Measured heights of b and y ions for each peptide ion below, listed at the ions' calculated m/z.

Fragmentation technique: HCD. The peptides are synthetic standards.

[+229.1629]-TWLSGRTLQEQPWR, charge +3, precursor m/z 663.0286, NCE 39
175.119:1000 "y1"
331.218:273 "b1"
458.251:409 "y3"
465.772:182 "b6²⁺"
516.295:45 "b7²⁺"
517.297:364 "b2"
572.837:91 "b8²⁺"
586.310:364 "y4"
630.381:318 "b3"
635.836:45 "y10²⁺"
636.867:364 "b9²⁺"
679.352:136 "y11²⁺"
701.388:682 "b10²⁺"
715.352:227 "y5"
717.413:136 "b4"
735.894:136 "y12²⁺"
765.417:591 "b11²⁺"
774.435:91 "b5"
813.944:91 "b12²⁺"
828.934:182 "y13²⁺"
843.411:227 "y6"
906.983:136 "b13²⁺"
956.495:136 "y7"
1057.542:136 "y8"

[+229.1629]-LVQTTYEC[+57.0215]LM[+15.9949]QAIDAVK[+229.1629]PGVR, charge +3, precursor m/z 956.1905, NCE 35
175.119:120 "y1"
343.254:260 "b1"
393.263:40 "y5²⁺"
428.262:310 "y4"
442.323:190 "b2"
442.798:30 "y6²⁺"
478.316:460 "y7²⁺"
535.830:30 "y8²⁺"
570.381:150 "b3"
592.372:20 "y9²⁺"
627.890:20 "y10²⁺"
671.429:110 "b4"
691.919:40 "y11²⁺"
765.437:20 "y12²⁺"
772.477:200 "b5"
785.519:110 "y5"
884.588:50 "y6"
935.540:1000 "b6"
955.625:190 "y7"
1064.583:240 "b7"
1070.652:240 "y8"
1183.736:200 "y9"
1224.613:180 "b8"
1254.773:170 "y10"
1337.697:100 "b9"
1382.832:90 "y11"

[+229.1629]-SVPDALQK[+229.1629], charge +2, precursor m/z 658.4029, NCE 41
317.202:1000 "b1"
376.276:340 "y1"
416.271:560 "b2"
450.771:20 "y6²⁺"
504.334:360 "y2"
617.418:170 "y3"
628.350:500 "b4"
688.456:450 "y4"
699.387:210 "b5"
803.482:100 "y5"
812.472:130 "b6"
900.535:700 "y6"
940.530:70 "b7"
999.604:60 "y7"

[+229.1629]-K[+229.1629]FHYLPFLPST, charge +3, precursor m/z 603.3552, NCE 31
120.066:30 "y1"
207.098:80 "y2"
304.150:680 "y3"
417.234:30 "y4"
436.281:110 "b3²⁺"
517.813:300 "b4²⁺"
574.355:1000 "b5²⁺"
587.428:10 "b1"
622.881:130 "b6²⁺"
696.416:810 "b7²⁺"
752.958:370 "b8²⁺"
871.555:20 "b3"
1034.619:20 "b4"
1147.703:50 "b5"

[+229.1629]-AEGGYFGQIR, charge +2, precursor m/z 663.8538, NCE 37
175.119:860 "y1"
288.203:90 "y2"
301.207:350 "b1"
416.262:30 "y3"
430.250:330 "b2"
473.283:90 "y4"
487.271:100 "b3"
544.293:410 "b4"
620.352:90 "y5"
707.356:1000 "b5"
783.415:40 "y6"
840.436:70 "y7"
854.425:340 "b6"
897.458:520 "y8"
911.446:340 "b7"
1026.500:290 "y9"
1039.505:440 "b8"

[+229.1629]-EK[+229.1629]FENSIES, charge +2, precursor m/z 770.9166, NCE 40
106.050:70 "y1"
235.092:20 "y2"
359.213:210 "b1"
496.794:530 "b4²⁺"
553.816:1000 "b5²⁺"
597.332:810 "b6²⁺"
653.874:90 "b7²⁺"
716.471:70 "b2"
718.395:50 "b8²⁺"
863.539:30 "b3"
992.582:80 "b4"
1106.625:110 "b5"
1193.657:40 "b6"

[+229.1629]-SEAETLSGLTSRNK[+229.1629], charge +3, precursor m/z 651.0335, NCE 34
317.202:438 "b1"
323.714:62 "y3²⁺"
367.230:188 "y4²⁺"
376.276:625 "y1"
417.753:146 "y5²⁺"
446.245:604 "b2"
490.319:792 "y2"
502.806:167 "y7²⁺"
546.322:250 "y8²⁺"
602.864:229 "y9²⁺"
646.325:688 "b4"
653.388:1000 "y10²⁺"
717.909:333 "y11²⁺"
731.391:312 "b12²⁺"
733.452:62 "y4"
747.372:625 "b5"
753.428:729 "y12²⁺"
788.412:208 "b13²⁺"
817.949:375 "y13²⁺"
834.500:104 "y5"
860.456:229 "b6"
947.488:83 "b7"
1004.510:333 "b8"
1091.637:146 "y8"
1117.594:125 "b9"

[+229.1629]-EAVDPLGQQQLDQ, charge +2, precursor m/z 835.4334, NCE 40
147.076:120 "y1"
262.103:90 "y2"
359.213:190 "b1"
430.250:300 "b2"
529.318:200 "b3"
644.345:1000 "b4"
741.398:130 "b5"
854.482:110 "b6"
911.504:70 "b7"
1039.562:40 "b8"
1167.621:10 "b9"

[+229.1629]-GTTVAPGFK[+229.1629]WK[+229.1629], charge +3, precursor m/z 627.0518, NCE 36
287.192:160 "b1"
376.276:370 "y1"
388.239:140 "b2"
460.310:120 "y3²⁺"
489.287:420 "b3"
533.844:70 "y4²⁺"
562.355:500 "y2"
588.355:680 "b4"
610.881:940 "y6²⁺"
646.400:440 "y7²⁺"
659.393:1000 "b5"
695.934:160 "y8²⁺"
746.458:110 "y9²⁺"
752.440:90 "b10²⁺"
813.467:80 "b7"
1123.703:110 "y5"
1220.756:510 "y6"
1291.793:160 "y7"

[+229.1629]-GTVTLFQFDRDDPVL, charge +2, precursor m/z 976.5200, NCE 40
231.170:100 "y2"
287.192:450 "b1"
328.223:120 "y3"
388.239:700 "b2"
487.308:550 "b3"
588.355:1000 "b4"
697.885:90 "b10²⁺"
701.440:840 "b5"
714.378:260 "y6"
733.370:50 "y12²⁺"
755.399:340 "b11²⁺"
812.912:660 "b12²⁺"
848.508:410 "b6"
861.438:30 "b13²⁺"
976.567:350 "b7"
1104.532:20 "y9"
1123.635:30 "b8"
1238.662:110 "b9"
1251.600:40 "y10"
1364.684:50 "y11"
1465.732:30 "y12"